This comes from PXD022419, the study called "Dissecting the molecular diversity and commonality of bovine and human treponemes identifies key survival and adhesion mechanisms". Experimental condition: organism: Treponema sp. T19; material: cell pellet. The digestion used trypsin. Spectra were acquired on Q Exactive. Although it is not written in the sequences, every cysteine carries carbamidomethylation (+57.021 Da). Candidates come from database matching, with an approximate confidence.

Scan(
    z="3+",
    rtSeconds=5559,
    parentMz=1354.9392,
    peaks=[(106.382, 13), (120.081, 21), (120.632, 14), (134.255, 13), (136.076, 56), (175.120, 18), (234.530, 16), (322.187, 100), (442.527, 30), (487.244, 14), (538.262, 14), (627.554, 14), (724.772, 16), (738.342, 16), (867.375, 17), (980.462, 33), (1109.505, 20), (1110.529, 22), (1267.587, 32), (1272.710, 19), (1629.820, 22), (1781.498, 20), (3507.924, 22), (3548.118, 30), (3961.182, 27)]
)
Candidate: ILQSETETFQNAADYAEYTDETFQSAELEAETDFR
Est. probability: 60%
Assignments:
  175.120 y1
  322.187 y2
  538.262 y4
  738.342 y6
  867.375 y7
  980.462 y8
  1109.505 y9
  1267.587 y11
  120.081 F immonium
  136.076 Y immonium